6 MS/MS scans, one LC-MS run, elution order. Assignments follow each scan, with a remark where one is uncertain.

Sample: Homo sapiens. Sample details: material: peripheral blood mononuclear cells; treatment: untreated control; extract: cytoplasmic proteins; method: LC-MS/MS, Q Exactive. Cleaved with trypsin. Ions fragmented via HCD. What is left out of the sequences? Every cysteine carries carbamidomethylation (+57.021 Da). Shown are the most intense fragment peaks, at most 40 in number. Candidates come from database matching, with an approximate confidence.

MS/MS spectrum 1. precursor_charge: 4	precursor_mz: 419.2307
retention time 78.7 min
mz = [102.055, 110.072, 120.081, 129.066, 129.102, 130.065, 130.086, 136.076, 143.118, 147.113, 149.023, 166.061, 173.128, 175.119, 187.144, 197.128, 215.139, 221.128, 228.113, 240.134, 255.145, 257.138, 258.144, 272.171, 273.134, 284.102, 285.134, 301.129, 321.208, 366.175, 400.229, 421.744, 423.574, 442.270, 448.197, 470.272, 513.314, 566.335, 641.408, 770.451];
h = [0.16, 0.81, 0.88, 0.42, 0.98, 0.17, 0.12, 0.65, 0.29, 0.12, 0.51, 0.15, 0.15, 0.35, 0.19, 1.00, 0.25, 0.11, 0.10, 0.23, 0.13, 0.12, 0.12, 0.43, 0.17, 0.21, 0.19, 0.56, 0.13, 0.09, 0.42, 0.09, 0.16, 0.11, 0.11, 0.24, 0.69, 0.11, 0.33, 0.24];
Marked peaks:
175.119  y1
272.171  y2
400.229  y3
513.314  y4
641.408  y5
321.208  y5++
770.451  y6
442.270  y7++
423.574  y10+++
255.145  y2-NH3
102.055  a1
215.139  a2
240.134  int EK-H2O
257.138  int HF-CO
258.144  int EK
273.134  int YH-CO
285.134  int HF
301.129  int YH
448.197  int YHF
110.072  imm H
120.081  imm F
136.076  imm Y
Possible identities:
#1 EIYHFTLEKIQPR (prob. 99%)

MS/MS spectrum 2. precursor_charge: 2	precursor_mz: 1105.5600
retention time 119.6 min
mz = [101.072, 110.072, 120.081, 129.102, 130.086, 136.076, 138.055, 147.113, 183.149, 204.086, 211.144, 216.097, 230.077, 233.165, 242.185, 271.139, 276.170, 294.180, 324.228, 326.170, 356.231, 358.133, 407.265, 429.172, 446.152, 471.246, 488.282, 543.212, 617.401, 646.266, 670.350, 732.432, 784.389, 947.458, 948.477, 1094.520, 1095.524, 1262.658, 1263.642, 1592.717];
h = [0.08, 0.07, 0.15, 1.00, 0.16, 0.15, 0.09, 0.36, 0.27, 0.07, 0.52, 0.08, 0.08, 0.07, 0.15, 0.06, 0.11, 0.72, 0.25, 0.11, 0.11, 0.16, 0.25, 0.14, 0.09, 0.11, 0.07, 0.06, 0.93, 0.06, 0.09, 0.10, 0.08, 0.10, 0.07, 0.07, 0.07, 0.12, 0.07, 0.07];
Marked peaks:
147.113  y1
294.180  y2
407.265  y3
617.401  y5
732.432  y6
1262.658  y11
242.185  b2
356.231  b3
670.350  b6
784.389  b7
947.458  b8
1592.717  b14
129.102  y1-H2O
130.086  y1-NH3
276.170  y2-H2O
183.149  int PL-CO
211.144  int PL
216.097  int NT
230.077  int ND
324.228  int PLI
326.170  int DPL
358.133  int NDQ
429.172  int NDQA
446.152  int NTDD
101.072  imm Q
120.081  imm F
136.076  imm Y
Possible identities:
#1 LKNDQANYSLNTDDPLIFK at M+1 (prob. 90%)

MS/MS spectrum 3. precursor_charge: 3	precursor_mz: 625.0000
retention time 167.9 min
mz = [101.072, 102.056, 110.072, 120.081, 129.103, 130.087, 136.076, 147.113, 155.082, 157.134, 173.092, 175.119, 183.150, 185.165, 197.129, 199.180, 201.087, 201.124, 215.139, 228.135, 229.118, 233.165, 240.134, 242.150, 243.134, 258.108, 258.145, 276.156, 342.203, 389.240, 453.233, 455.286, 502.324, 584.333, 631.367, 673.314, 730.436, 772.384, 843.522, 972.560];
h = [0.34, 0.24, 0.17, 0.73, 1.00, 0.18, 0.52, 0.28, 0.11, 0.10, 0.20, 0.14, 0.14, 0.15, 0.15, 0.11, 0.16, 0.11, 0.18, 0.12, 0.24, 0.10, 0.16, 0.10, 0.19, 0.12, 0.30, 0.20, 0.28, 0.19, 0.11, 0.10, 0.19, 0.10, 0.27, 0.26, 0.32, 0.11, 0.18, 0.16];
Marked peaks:
147.113  y1
276.156  y2
389.240  y3
502.324  y4
631.367  y5
730.436  y6
843.522  y7
972.560  y8
201.087  b2
673.314  b6
772.384  b7
129.103  y1-H2O
130.087  y1-NH3
258.145  y2-H2O
173.092  a2
342.203  int ELV
455.286  int LVEL
101.072  imm Q
102.056  imm E
Possible identities:
#1 AEKESQVQ[Deamidated]ELVELIEK (prob. 65%)
#2 AEKESQVQELVELIEK at M+1 (prob. 35%)
Either deamidation, or the instrument picked a heavier isotope.

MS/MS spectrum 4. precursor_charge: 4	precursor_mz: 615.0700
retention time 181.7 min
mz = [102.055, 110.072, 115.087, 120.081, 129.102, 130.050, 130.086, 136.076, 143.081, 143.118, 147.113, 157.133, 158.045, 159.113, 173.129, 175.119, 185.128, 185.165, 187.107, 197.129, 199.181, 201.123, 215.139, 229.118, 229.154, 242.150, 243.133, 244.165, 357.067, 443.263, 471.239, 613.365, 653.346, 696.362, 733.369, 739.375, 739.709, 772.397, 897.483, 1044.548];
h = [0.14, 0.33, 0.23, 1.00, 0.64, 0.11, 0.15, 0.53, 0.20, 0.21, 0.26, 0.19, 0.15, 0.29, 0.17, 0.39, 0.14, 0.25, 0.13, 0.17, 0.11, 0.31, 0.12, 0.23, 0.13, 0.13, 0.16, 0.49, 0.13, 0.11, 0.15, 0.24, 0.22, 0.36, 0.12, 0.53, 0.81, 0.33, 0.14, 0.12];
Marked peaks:
175.119  y1
653.346  y17+++
696.362  y18+++
739.375  y19+++
772.397  y20+++
143.081  b2
242.150  b3
115.087  a2
102.055  imm E
739.709  y19+++ isotope
Possible identities:
#1 AAVEELLERAESVERLEEAASR (prob. 60%)

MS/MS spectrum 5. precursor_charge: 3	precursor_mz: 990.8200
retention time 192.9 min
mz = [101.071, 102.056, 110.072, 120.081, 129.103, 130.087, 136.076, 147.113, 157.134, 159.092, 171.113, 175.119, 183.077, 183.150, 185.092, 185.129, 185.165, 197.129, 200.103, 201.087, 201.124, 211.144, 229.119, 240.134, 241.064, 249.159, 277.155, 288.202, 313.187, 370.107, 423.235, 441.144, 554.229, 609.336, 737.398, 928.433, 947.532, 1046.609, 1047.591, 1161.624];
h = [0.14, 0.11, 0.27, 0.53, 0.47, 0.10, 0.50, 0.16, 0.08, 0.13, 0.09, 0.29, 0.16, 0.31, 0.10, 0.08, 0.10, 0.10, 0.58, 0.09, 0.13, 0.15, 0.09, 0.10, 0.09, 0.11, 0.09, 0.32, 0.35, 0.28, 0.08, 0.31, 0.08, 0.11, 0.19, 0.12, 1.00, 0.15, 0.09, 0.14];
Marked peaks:
175.119  y1
423.235  y3
609.336  y5
737.398  y6
947.532  y8
1046.609  y9
1161.624  y10
200.103  b2
313.187  b3
183.077  b2-NH3
183.150  int PI-CO
197.129  int VP
201.087  int AE
201.124  int ID-CO
211.144  int PI
229.119  int ID
249.159  int LY-CO
277.155  int LY
101.071  imm Q
102.056  imm E
120.081  imm F
136.076  imm Y
Possible identities:
#1 AQLYIDCEKMENAELDVPIQSVFTR at M+1 (prob. 90%)

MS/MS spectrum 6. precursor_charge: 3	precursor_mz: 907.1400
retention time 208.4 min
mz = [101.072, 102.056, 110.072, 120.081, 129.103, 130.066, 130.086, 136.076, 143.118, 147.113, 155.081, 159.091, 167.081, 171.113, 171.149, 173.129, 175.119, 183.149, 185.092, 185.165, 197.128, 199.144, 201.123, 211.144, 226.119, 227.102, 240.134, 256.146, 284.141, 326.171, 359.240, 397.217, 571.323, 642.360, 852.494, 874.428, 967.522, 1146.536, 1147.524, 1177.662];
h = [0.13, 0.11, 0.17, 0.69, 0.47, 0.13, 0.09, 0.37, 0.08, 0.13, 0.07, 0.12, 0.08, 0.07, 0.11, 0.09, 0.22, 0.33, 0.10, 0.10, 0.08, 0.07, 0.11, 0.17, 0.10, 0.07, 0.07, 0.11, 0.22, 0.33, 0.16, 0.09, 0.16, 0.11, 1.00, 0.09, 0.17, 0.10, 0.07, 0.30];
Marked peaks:
175.119  y1
359.240  y3
571.323  y5
642.360  y6
852.494  y8
967.522  y9
1177.662  y11
199.144  b2
1146.536  b10
171.149  a2
326.171  int PLD
102.056  imm E
159.091  imm W
Possible identities:
#1 VVDEEAM[Oxidation]EKVPWIPLDPLAPDLAR (prob. 90%)